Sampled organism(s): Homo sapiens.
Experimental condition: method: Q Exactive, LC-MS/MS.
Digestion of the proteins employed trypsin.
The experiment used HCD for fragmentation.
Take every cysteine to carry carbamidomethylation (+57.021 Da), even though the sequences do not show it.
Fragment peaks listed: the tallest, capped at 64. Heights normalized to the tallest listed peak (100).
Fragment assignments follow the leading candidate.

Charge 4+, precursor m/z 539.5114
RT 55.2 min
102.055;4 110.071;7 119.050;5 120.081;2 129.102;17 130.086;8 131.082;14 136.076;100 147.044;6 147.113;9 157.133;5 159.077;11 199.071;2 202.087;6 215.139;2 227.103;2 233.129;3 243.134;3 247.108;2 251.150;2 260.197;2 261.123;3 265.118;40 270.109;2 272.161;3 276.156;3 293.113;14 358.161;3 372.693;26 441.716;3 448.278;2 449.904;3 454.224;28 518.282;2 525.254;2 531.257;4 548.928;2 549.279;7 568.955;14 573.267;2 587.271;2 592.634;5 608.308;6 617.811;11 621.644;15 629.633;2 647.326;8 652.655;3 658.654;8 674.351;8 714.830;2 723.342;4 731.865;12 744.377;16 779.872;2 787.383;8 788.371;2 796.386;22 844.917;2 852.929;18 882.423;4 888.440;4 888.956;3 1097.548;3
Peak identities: y(1) at 147.113; y(2) at 260.197; y(4) at 448.278; y(5) at 608.308; y(7) at 882.423; y(7)²⁺ at 441.716; y(9) at 1097.548; y(9)²⁺ at 549.279; y(10)²⁺ at 617.811; y(11)²⁺ at 674.351; y(11)³⁺ at 449.904; y(12)²⁺ at 731.865; y(13)²⁺ at 796.386; y(13)³⁺ at 531.257; y(14)²⁺ at 852.929; y(14)³⁺ at 568.955; y(15)²⁺ at 888.440; y(15)³⁺ at 592.634; y(16)³⁺ at 621.644; b(2) at 293.113; y(1)-H2O at 129.102; y(1)-NH3 at 130.086; y(13)-H2O²⁺ at 787.383; a(2) at 265.118; SA-CO internal at 131.082; SA internal at 159.077; TL internal at 215.139; LE internal at 243.134; LH internal at 251.150; SAL internal at 272.161; LED internal at 358.161; Imm-E at 102.055; Imm-H at 110.071; Imm-Y at 136.076
Candidate: YESALEDLHSKHHCSTLK - 99%
Modifications: only the fixed ones; Elemental formula: C92H143N27O31S; Error: +0.0 ppm; Cleavages seen: 13 of 17; From protein: Aldehyde oxidase (AOX1, Q06278); Position in protein: 549-566; Observed mass: 2154.016 Da